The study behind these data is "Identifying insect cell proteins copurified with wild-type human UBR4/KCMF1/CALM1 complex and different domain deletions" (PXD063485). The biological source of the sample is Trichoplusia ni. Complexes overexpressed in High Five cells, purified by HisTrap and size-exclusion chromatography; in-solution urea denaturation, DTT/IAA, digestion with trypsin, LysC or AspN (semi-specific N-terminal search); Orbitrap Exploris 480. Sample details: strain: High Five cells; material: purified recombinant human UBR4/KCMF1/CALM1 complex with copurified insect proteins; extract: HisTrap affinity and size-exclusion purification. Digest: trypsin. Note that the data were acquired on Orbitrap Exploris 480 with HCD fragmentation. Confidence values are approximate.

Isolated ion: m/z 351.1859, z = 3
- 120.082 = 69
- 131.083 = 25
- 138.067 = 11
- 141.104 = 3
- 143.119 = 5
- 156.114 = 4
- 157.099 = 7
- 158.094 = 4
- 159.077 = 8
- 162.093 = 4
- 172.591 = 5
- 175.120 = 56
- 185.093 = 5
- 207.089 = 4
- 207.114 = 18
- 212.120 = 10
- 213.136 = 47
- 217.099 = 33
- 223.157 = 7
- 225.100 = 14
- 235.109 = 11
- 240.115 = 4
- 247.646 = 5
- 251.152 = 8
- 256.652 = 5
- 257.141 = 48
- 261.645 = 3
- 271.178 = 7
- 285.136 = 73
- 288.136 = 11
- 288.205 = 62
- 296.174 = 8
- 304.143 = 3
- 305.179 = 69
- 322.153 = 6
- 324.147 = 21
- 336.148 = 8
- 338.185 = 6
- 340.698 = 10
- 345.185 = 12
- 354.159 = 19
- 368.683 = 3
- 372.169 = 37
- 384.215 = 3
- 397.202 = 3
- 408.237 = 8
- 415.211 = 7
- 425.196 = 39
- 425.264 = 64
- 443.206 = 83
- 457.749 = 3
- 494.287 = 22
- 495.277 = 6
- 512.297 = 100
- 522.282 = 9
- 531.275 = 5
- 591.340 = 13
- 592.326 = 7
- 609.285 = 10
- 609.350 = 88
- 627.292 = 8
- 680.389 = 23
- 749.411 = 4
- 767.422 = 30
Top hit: HFSAPSHIR
Estimated confidence: 99%
Also possible: none close
Modified residues: none | Elemental formula: C47H70N16O12 | Monoisotopic mass: 1050.5359 Da | Matched intensity: 91% | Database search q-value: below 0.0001 | From protein: 60S ribosomal protein L26 (LOC113505833, A0A7E5WUF4) | Protein positions: 18-26
Identified fragments:
immonium F	120.082
internal-SA-CO	131.083
internal-PS-CO	157.099
y1-NH3	158.094
internal-SA	159.077
y1	175.120
internal-PS	185.093
internal-SH-H2O	207.089
internal-FS-CO	207.114
y3(2+)	213.136
internal-FS-H2O	217.099
internal-HI-CO	223.157
internal-SH	225.100
internal-FS	235.109
y4-H2O(2+)	247.646
internal-HI	251.152
y4(2+)	256.652
a2	257.141
y2-NH3	271.178
b2	285.136
y2	288.205
y5-H2O(2+)	296.174
internal-PSH-H2O	304.143
y5(2+)	305.179
internal-PSH	322.153
internal-SHI	338.185
y6(2+)	340.698
prec-H2O(3+)	345.185
b3-H2O	354.159
b3	372.169
y7(2+)	384.215
y3-NH3	408.237
a4	415.211
b4-H2O	425.196
y3	425.264
b4	443.206
y8(2+)	457.749
y4-H2O	494.287
y4	512.297
y5-H2O	591.340
y5-NH3	592.326
b6-H2O	609.285
y5	609.350
b6	627.292
y6	680.389
y7-H2O	749.411
y7	767.422